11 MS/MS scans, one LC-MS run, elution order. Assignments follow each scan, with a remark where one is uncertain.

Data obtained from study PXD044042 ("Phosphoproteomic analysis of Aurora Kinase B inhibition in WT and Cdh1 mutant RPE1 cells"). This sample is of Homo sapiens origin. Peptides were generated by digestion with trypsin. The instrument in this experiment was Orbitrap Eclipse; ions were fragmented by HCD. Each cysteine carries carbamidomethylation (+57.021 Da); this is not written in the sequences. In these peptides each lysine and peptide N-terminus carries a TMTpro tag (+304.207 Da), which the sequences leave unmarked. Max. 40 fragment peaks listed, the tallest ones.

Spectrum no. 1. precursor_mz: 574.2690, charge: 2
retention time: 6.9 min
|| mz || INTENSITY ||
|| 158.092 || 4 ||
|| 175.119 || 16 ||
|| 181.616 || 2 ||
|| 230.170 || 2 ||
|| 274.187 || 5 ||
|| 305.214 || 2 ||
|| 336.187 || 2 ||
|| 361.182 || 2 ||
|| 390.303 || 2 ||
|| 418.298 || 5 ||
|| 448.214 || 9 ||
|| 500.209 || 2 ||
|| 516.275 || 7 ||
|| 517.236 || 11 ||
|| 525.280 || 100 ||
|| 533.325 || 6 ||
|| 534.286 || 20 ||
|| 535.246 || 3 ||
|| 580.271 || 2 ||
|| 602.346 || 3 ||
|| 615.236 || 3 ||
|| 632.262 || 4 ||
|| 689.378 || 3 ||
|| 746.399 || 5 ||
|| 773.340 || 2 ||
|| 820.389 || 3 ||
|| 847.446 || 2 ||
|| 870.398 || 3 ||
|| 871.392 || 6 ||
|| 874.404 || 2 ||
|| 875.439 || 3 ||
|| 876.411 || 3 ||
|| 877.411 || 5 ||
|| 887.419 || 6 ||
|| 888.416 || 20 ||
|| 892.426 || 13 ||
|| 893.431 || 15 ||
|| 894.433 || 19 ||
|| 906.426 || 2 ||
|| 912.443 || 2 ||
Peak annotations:
175.12  y1
361.18  y3
448.21  y4
418.30  b1
533.33  b2
158.09  y1-NH3
517.24  y5-H3PO4
632.26  y6-H3PO4
602.35  b3-H3PO4
689.38  b4-H3PO4
746.40  b5-H3PO4
875.44  b6-H3PO4
390.30  a1
525.28  precursor-H3PO4^2
305.21  whole tag
Ranking:
1) LDS(ph)SGER	98%
Modified residues: phosphorylation on S3; Precursor mass error: -0.7 ppm

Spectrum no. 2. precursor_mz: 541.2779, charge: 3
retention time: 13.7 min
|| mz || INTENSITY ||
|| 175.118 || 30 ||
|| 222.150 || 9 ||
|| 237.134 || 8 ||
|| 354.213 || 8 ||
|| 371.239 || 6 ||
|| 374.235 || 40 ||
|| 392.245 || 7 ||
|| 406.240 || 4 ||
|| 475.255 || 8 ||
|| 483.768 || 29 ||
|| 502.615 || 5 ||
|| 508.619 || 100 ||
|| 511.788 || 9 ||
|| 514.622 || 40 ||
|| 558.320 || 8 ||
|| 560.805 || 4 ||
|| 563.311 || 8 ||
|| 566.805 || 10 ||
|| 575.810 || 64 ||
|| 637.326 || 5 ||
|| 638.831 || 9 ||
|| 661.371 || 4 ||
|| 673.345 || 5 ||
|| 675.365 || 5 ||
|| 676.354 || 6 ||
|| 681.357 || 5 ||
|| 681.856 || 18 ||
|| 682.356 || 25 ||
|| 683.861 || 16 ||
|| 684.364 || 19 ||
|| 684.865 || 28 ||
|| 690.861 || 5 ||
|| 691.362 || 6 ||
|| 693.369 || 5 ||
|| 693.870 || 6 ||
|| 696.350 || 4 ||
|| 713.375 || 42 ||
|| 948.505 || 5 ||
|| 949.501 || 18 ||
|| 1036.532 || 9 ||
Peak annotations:
175.12  y1
371.24  y3
713.38  y6
483.77  y8^2
575.81  y10^2
354.21  y3-NH3
696.35  y6-NH3
949.50  y8-NH3
475.26  y8-NH3^2
1036.53  y9-NH3
566.81  y10-H2O^2
558.32  b3-H3PO4
406.24  b5-H3PO4^2
511.79  b7-H3PO4^2
675.37  b10-H3PO4^2
508.62  precursor-H3PO4^3
Ranking:
1) S(ph)PSPRPNMPVR	75%
2) SPS(ph)PRPNMPVR	25%
Localization is not certain.

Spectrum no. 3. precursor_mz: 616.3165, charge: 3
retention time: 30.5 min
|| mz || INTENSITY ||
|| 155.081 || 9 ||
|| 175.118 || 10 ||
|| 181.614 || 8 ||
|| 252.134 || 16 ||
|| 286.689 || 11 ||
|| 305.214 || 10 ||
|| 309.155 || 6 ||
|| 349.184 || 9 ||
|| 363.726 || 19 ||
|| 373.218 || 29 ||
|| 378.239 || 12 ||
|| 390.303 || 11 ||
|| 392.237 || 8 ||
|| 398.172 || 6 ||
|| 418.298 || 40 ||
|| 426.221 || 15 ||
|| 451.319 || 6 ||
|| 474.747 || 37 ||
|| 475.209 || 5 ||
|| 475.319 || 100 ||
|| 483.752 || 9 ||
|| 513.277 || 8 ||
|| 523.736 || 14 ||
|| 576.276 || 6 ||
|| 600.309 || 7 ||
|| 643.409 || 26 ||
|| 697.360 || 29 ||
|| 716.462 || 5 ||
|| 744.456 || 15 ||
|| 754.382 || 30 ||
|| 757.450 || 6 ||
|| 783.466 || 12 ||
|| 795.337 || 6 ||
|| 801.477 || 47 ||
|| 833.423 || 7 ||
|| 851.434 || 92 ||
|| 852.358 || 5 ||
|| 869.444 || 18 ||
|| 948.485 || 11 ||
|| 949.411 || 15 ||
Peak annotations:
175.12  y1
373.22  y3
795.34  y7
398.17  y7^2
852.36  y8
949.41  y9
475.21  y9^2
523.74  y10^2
418.30  b1
475.32  b2
643.41  b4
744.46  b5
801.48  b6
513.28  y5-H3PO4
600.31  y6-H3PO4
697.36  y7-H3PO4
349.18  y7-H3PO4^2
754.38  y8-H3PO4
851.43  y9-H3PO4
426.22  y9-H3PO4^2
948.49  y10-H3PO4
474.75  y10-H3PO4^2
783.47  b6-H2O
390.30  a1
716.46  a5
155.08  int. GP
252.13  int. GPP
309.16  int. GPPG
305.21  whole tag
Ranking:
1) LGPATGPPGPSAS(ph)PTR	95%
Modified residues: phosphorylation on S13; Precursor mass error: -1.8 ppm

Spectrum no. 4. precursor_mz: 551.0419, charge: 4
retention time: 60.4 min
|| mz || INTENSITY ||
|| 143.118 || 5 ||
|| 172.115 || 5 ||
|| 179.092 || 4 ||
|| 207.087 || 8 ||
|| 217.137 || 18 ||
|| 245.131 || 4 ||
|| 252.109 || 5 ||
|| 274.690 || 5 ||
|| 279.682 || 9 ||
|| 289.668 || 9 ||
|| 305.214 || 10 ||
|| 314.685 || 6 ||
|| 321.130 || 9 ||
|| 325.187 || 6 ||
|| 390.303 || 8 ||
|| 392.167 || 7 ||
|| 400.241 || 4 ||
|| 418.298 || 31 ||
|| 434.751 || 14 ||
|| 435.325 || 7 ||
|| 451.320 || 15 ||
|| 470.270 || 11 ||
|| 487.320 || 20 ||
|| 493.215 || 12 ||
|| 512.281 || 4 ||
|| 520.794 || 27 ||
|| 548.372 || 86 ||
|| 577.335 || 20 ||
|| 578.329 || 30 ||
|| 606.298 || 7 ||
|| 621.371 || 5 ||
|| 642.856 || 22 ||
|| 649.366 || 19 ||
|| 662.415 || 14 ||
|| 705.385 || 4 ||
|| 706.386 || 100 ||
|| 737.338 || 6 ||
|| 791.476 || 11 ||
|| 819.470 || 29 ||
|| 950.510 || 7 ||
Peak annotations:
451.32  y1
548.37  y2
274.69  y2^2
662.42  y3
400.24  y4^2
418.30  b1
578.33  b2
649.37  b3
706.39  b4
819.47  b5
950.51  b6
434.75  y5-H3PO4^2
470.27  y6-H3PO4^2
520.79  y7-H3PO4^2
577.34  y8-H3PO4^2
642.86  y9-H3PO4^2
390.30  a1
621.37  a3
791.48  a5
217.14  int. IM-CO
245.13  int. IM
252.11  int. HN
305.21  whole tag
Ranking:
1) LCAGIMITAS(ph)HNPK	98%
Modified residues: phosphorylation on S10; Precursor mass error: -0.4 ppm

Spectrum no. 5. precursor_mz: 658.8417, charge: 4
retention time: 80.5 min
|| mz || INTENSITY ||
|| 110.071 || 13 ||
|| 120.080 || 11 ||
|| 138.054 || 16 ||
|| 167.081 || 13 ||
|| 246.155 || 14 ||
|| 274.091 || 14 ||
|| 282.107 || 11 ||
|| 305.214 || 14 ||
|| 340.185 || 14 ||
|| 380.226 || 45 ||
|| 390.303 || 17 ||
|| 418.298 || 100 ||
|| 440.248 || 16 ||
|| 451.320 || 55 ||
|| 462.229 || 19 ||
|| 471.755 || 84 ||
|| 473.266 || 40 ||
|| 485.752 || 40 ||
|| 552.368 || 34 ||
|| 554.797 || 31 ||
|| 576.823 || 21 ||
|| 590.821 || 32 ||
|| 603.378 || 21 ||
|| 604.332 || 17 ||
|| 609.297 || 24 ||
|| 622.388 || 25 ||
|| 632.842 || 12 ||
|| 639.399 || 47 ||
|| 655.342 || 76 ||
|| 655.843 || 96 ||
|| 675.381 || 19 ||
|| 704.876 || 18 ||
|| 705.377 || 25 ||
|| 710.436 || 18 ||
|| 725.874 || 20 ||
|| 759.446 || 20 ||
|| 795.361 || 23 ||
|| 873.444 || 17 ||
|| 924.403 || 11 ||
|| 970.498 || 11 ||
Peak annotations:
451.32  y1
552.37  y2
639.40  y3
710.44  y4
418.30  b1
675.38  b3
873.44  b5-H3PO4
970.50  b6-H3PO4
390.30  a1
340.19  int. PLE
305.21  whole tag
Ranking:
1) IPCES(ph)PPLEVVDTTASTK	90%
Modified residues: phosphorylation on S5; Precursor mass error: +0.5 ppm

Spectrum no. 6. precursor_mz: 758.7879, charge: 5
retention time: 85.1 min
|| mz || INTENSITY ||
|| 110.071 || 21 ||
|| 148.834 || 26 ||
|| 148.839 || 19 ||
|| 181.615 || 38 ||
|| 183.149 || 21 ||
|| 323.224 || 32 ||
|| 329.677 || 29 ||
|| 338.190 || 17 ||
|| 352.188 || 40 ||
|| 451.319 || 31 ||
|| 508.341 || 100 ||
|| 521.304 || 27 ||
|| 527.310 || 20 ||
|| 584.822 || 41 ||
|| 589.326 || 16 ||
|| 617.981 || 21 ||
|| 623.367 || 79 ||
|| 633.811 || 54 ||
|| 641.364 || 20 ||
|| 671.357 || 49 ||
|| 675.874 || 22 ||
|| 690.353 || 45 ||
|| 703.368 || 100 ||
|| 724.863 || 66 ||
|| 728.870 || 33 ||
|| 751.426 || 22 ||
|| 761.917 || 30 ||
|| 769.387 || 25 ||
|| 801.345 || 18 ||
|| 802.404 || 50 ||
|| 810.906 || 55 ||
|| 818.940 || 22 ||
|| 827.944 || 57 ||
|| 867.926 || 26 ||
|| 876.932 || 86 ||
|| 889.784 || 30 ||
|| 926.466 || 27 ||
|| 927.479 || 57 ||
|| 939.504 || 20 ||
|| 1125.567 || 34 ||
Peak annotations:
451.32  y1
508.34  y2
623.37  y3
751.43  y4
939.50  y6
1125.57  y8
633.81  b8^2
690.35  b9^2
769.39  b11^2
876.93  b13^2
926.47  b14^2
527.31  b7-H3PO4^2
584.82  b8-H3PO4^2
641.36  b9-H3PO4^2
724.86  b10-H2O^2
810.91  b12-H2O^2
827.94  b13-H3PO4^2
867.93  b13-H2O^2
Ranking:
1) AQRPNS(ph)LDLSATNVLDGSSIQIGESTQDGK	90%
Modified residues: phosphorylation on S6; Precursor mass error: -1.3 ppm

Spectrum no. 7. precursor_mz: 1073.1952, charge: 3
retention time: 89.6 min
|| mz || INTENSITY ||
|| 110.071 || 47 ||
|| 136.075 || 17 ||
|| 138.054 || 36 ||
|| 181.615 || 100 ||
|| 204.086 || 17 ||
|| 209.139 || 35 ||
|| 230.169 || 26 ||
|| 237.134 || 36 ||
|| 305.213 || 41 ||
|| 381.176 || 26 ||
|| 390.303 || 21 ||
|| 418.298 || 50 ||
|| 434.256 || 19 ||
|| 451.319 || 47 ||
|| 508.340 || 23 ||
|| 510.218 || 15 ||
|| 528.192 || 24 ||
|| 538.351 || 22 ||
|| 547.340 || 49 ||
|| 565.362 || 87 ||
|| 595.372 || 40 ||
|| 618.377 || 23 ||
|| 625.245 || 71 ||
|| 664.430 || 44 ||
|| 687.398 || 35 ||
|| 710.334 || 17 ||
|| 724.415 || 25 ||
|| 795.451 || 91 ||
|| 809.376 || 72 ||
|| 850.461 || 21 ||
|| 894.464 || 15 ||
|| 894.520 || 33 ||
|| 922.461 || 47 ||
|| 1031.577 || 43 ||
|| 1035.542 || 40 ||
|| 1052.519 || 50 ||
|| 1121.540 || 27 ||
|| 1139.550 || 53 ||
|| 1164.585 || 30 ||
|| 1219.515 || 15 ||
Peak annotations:
451.32  y1
538.35  y2
595.37  y3
724.42  y4
795.45  y5
894.52  y6
1031.58  y7
418.30  b1
547.34  b2
618.38  b3
687.40  b4-H3PO4
850.46  b5-H3PO4
1052.52  b7-H3PO4
1139.55  b8-H3PO4
1219.52  b8-H2O
390.30  a1
209.14  int. VH-CO
237.13  int. VH
381.18  int. PPGE
510.22  int. PPGEE
528.19  int. PGEED
625.25  int. PPGEED
110.07  imm(H)
136.08  imm(Y)
305.21  whole tag
Ranking:
1) LEAS(ph)YSDSPPGEEDLLVHVAEGSK	70%
2) LEASYS(ph)DSPPGEEDLLVHVAEGSK	25%
Localization is not certain.

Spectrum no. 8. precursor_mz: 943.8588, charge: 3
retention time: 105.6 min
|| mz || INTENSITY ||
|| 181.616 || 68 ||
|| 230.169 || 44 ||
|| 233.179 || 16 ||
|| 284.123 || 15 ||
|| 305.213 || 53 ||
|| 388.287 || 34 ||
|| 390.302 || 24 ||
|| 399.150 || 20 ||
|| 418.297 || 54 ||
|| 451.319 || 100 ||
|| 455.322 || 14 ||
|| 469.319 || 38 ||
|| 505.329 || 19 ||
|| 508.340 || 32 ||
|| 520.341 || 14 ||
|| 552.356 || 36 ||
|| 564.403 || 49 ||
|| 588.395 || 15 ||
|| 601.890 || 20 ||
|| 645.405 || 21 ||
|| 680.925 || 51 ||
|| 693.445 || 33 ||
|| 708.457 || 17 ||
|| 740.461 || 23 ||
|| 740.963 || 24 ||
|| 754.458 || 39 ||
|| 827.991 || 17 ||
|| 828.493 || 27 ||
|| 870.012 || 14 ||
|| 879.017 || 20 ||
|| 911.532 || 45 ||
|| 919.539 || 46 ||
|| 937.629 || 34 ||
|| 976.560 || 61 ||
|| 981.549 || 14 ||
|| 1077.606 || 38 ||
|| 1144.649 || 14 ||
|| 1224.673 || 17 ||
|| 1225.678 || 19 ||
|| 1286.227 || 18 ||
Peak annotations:
451.32  y1
564.40  y2
693.45  y3
919.54  y5
976.56  y6
1077.61  y7
1224.67  y8
418.30  b1
505.33  b2
937.63  b3
469.32  b3^2
552.36  b5-H3PO4^2
601.89  b6-H3PO4^2
645.41  b7-H3PO4^2
680.93  b8-H3PO4^2
754.46  b9-H3PO4^2
827.99  b10-H3PO4^2
390.30  a1
284.12  int. GPE
520.34  int. SK
305.21  whole tag
828.49  b10-H3PO4^2 isotope
1225.68  y8 isotope
Ranking:
1) ISKPS(ph)VSAFFTGPEELK	98%
Modified residues: phosphorylation on S5; Precursor mass error: -0.0 ppm

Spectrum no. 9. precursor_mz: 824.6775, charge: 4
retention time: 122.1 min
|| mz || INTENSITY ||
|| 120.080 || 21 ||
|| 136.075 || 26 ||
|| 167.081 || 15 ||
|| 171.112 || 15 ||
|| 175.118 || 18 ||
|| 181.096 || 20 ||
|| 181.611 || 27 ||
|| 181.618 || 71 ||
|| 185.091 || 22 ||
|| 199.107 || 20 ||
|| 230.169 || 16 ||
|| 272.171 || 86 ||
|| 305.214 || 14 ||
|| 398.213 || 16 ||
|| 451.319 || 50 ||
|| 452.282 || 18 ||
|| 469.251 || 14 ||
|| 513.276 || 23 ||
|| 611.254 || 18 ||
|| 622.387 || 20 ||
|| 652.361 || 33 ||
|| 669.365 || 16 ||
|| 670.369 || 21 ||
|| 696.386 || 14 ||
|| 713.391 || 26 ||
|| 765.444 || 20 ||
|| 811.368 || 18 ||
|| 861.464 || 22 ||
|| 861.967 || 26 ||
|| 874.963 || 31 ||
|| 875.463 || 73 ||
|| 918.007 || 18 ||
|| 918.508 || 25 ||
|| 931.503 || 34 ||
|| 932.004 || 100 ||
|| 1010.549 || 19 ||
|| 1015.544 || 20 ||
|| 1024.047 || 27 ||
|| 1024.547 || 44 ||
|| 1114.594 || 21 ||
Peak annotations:
175.12  y1
272.17  y2
611.25  y5
811.37  y7
452.28  b1
652.36  b3
765.44  b4
696.39  b9^2
874.96  b12^2
931.50  b13^2
513.28  y5-H3PO4
713.39  y7-H3PO4
120.08  imm(F)
305.21  whole tag
Ranking:
1) FAELPEFRPEEVLPSPTLQSLATS(ph)PR	85%
Modified residues: phosphorylation on S24; Precursor mass error: -1.6 ppm

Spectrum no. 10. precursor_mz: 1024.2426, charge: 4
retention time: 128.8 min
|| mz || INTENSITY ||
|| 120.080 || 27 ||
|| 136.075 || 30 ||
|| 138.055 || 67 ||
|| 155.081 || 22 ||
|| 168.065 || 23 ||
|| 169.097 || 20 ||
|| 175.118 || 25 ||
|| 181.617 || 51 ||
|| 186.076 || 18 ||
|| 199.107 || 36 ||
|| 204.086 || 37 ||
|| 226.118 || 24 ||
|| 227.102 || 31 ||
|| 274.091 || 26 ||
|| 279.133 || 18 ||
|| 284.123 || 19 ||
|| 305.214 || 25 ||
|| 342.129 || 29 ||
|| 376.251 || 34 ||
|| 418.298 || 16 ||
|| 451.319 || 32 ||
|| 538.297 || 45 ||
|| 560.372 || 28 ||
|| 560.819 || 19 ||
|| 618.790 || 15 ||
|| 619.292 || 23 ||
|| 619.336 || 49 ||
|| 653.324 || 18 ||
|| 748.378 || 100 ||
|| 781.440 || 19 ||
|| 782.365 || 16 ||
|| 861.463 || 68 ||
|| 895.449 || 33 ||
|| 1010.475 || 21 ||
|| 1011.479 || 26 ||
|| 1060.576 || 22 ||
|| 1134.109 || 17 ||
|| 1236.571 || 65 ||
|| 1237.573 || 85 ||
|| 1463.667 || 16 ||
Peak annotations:
175.12  y1
538.30  y4
653.32  y5
782.37  y6
895.45  y7
1010.48  y8
1236.57  y10
618.79  y10^2
376.25  b1
619.34  b3
748.38  b4
861.46  b5
155.08  int. GP
169.10  int. PA
199.11  int. PE-CO
226.12  int. PQ
227.10  int. PE
284.12  int. GPE
342.13  int. PED
120.08  imm(F)
136.08  imm(Y)
305.21  whole tag
1011.48  y8 isotope
1237.57  y10 isotope
Ranking:
1) AQDEIPALS(ph)VSRPQTGLS(ph)FLGPEPEDLEDLYSR	25%
2) AQDEIPALS(ph)VS(ph)RPQTGLSFLGPEPEDLEDLYSR	20%
3) AQDEIPALSVS(ph)RPQTGLS(ph)FLGPEPEDLEDLYSR	15%
4) AQDEIPALS(ph)VSRPQT(ph)GLSFLGPEPEDLEDLYSR	10%
Localization is not certain.

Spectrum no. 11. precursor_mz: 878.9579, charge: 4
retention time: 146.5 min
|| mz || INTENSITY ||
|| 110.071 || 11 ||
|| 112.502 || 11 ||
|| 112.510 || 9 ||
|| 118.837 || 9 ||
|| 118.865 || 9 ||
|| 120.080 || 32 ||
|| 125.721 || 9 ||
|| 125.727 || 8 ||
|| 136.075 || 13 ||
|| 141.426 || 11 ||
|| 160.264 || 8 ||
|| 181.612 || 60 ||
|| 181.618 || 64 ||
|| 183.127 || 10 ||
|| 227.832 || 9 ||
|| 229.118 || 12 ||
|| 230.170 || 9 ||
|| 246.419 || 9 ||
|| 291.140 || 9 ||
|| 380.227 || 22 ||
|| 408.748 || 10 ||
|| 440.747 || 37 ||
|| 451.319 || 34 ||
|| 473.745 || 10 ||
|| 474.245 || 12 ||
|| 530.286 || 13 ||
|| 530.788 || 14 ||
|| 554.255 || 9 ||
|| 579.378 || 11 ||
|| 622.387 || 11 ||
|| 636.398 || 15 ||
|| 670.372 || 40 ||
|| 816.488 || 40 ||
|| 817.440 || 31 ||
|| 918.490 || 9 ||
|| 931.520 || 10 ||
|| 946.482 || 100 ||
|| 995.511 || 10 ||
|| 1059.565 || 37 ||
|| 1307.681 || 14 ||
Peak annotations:
451.32  y1
579.38  y2
636.40  y3
440.75  y5^2
995.51  y6
670.37  b3
817.44  b4
946.48  b5
1059.57  b6
1307.68  b8
816.49  y5-CH4SO
408.75  y5-CH4SO^2
931.52  y6-CH4SO
918.49  a5
229.12  int. EV
120.08  imm(F)
136.08  imm(Y)
Ranking:
1) TTYFEIFTAGAGTGEVEVVIQDPM(ox)GQK	90%
Modified residues: oxidation on M24; Precursor mass error: -0.5 ppm